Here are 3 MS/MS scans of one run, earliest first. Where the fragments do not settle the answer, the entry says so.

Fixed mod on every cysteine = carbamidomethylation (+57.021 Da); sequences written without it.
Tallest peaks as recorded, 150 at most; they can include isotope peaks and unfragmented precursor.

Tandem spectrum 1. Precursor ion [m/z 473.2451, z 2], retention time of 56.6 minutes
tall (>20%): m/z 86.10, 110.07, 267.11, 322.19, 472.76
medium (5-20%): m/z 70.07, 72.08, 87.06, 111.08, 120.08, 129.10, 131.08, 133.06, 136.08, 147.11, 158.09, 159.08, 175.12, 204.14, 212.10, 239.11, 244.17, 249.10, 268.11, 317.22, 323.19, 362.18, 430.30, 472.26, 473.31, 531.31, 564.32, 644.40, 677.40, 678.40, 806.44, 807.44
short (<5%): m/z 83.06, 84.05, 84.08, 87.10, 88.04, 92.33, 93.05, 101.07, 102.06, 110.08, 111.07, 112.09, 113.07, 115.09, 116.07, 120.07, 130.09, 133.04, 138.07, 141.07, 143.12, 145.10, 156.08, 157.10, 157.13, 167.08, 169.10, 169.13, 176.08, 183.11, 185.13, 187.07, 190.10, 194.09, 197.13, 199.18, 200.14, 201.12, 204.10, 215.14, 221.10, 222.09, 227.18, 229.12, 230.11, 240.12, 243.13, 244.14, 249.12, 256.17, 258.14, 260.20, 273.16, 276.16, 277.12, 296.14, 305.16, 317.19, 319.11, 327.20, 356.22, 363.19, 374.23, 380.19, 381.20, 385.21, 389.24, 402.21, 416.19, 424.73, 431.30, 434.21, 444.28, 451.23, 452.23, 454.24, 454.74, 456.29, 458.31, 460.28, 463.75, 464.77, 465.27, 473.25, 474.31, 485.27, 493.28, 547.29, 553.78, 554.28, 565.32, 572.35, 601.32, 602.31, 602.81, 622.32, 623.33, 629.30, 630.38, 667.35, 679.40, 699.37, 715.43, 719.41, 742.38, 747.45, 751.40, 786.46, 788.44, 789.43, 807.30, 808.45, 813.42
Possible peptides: no peptide assigned
Precursor neutral mass: 944.476 Da

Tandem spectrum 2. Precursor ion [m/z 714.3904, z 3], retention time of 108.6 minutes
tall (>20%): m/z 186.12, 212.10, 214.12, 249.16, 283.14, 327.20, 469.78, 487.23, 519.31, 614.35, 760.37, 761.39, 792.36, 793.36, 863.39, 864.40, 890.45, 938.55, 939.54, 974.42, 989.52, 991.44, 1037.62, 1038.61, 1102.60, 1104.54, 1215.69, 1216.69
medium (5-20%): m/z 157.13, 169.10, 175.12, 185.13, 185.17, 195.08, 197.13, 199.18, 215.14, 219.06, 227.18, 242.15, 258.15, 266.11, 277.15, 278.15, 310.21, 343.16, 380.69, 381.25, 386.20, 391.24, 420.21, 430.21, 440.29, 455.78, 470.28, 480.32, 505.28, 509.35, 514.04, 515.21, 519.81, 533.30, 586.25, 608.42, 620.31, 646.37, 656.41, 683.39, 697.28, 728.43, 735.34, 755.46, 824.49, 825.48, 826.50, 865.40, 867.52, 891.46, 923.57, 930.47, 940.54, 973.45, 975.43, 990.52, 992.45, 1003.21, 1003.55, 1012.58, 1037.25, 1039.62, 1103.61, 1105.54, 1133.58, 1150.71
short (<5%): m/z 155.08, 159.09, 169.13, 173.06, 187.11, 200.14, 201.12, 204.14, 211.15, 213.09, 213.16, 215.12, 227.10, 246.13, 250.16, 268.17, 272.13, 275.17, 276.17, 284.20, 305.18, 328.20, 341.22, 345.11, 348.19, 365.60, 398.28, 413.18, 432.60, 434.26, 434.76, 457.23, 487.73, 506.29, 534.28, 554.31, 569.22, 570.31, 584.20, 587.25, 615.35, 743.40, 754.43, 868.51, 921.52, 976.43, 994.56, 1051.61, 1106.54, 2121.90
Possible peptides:
#1 NPAFKPVLAVIQAGDDNLMK	75%
Precursor neutral mass: 2140.149 Da
Peak annotations: 278.15 = y2, 391.24 = y3, 505.28 = y4, 620.31 = y5, 735.34 = y6, 792.36 = y7, 863.39 = y8, 991.44 = y9, 1104.54 = y10, 212.10 = b2, 283.14 = b3, 430.21 = b4, 754.43 = b7, 867.52 = b8, 434.26 = b8++, 938.55 = b9, 469.78 = b9++, 1037.62 = b10, 519.31 = b10++, 1150.71 = b11, 973.45 = y9-H2O, 974.42 = y9-NH3, 487.23 = y9-H2O++, 195.08 = b2-NH3, 266.11 = b3-NH3, 413.18 = b4-NH3, 921.52 = b9-NH3, 989.52 = b19-NH3++, 157.13 = int(LA-CO), 169.10 = int(PA), 169.13 = int(PV-CO), 173.06 = int(GD), 185.13 = int(LA), 185.17 = int(VL-CO), 197.13 = int(PV), 213.16 = int(VL), 242.15 = int(IQ), 276.17 = int(FK), 284.20 = int(VLA), 310.21 = int(PVL), 341.22 = int(VIQ), 343.16 = int(DNL), 345.11 = int(DDN), 381.25 = int(PVLA), 480.32 = int(PVLAV), 434.76 = b8++ 13C, 470.28 = b9++ 13C, 487.73 = y9-H2O++ 13C, 506.29 = y4 13C, 519.81 = b10++ 13C, 793.36 = y7 13C, 864.40 = y8 13C, 865.40 = y8 13C2, 939.54 = b9 13C, 940.54 = b9 13C2, 975.43 = y9-NH3 13C, 976.43 = y9-NH3 13C2, 992.45 = y9 13C, 1038.61 = b10 13C, 1039.62 = b10 13C2, 1105.54 = y10 13C, 1106.54 = y10 13C2

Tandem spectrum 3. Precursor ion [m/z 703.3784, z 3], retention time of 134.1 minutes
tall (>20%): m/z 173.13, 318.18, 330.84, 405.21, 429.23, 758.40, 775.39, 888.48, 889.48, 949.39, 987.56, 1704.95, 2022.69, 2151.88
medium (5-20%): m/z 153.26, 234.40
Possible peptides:
#1 TVTDLVEYSIVIEQLSNGK	90%
Mods: none; Precursor neutral mass: 2107.113 Da; Peptide ends: one end was not made by the enzyme; Order not fixed by the main ion series: T1-E7, Y8-I10, E13-L15, N17-K19
Peak annotations: 318.18 = y3, 405.21 = y4, 775.39 = y7, 888.48 = y8, 987.56 = y9, 758.40 = b7, 173.13 = a2, 889.48 = y8 13C

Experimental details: Sample organism: Mus musculus. Sample details: strain: A20; tumor type: B cell lymphoma; extract: membrane-enriched fraction. The peptides result from digestion with trypsin. Spectra from Q Exactive, fragmentation method HCD.